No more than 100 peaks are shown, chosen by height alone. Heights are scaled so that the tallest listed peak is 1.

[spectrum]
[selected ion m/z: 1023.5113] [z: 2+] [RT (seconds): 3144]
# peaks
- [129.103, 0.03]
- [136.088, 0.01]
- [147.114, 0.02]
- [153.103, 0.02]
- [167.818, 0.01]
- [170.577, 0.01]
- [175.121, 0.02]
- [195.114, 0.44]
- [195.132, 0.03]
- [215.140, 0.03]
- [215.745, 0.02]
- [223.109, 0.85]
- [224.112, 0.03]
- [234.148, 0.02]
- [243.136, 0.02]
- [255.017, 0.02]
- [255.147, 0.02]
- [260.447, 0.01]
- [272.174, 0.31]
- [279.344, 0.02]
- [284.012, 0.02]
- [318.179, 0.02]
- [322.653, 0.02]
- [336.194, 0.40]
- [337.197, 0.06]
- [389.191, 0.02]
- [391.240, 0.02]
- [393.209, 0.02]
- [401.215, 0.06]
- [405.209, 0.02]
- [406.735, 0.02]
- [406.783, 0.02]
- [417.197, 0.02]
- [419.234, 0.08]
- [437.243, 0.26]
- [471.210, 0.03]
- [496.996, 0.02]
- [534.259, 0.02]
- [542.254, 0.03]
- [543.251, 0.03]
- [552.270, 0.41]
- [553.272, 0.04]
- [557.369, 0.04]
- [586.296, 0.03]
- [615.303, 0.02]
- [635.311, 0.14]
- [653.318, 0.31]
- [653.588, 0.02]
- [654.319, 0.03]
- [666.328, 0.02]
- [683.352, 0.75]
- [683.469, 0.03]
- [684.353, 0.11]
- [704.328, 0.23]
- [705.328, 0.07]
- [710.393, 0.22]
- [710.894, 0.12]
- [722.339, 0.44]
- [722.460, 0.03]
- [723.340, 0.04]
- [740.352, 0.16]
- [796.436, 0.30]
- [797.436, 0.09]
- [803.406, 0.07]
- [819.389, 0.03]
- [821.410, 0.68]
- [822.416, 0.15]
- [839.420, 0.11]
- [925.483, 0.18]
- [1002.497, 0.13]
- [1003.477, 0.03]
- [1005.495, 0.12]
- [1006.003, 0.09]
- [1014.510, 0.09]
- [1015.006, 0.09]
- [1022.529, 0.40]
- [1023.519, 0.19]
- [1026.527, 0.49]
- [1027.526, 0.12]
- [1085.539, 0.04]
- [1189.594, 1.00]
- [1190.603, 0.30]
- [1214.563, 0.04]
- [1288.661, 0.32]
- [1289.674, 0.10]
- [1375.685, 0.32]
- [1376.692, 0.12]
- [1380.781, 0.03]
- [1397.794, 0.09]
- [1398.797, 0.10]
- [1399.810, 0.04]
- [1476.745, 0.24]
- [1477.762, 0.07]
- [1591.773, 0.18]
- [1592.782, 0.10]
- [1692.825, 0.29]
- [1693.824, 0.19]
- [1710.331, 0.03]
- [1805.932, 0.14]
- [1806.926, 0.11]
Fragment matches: 175.12 is y1 | 272.17 is y2 | 401.22 is y3 | 586.30 is y5 | 683.35 is y6 | 796.44 is y7 | 925.48 is y8 | 1026.53 is y9 | 1189.59 is y10 | 1288.66 is y11 | 1375.69 is y12 | 1476.75 is y13 | 1591.77 is y14 | 1692.83 is y15 | 255.15 is y2-NH3 | 666.33 is y6-NH3 | 223.11 is b2-H2O | 336.19 is b3-H2O | 437.24 is b4-H2O | 552.27 is b5-H2O | 653.32 is b6-H2O | 740.35 is b7-H2O | 839.42 is b8-H2O | 1014.51 is precursor-H2O++ | 215.14 is int(LT) | 243.14 is int(EL) | 615.30 is int(PLTDTS) | 224.11 is b2-H2O isotope | 337.20 is b3-H2O isotope | 553.27 is b5-H2O isotope | 654.32 is b6-H2O isotope | 684.35 is y6 isotope | 797.44 is y7 isotope | 1015.01 is precursor-H2O++ isotope | 1027.53 is y9 isotope | 1190.60 is y10 isotope | 1289.67 is y11 isotope | 1376.69 is y12 isotope | 1592.78 is y14 isotope | 1693.82 is y15 isotope
Best match: [+42.0106]-TPLTDTSVYTELPNAEPR
Certainty: 99%
Modified residues: acetylation on the N-terminus | Precursor mass error: +6.2 ppm | Protein: Killer cell immunoglobulin-like receptor 3DL2 (KIR3DL2, P43630) | Location: 420-437 | Order not shown by the fragments: T1-L3, N14-A15

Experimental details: The material is from Homo sapiens. Proteolytic enzyme: trypsin. The method of fragmentation was HCD.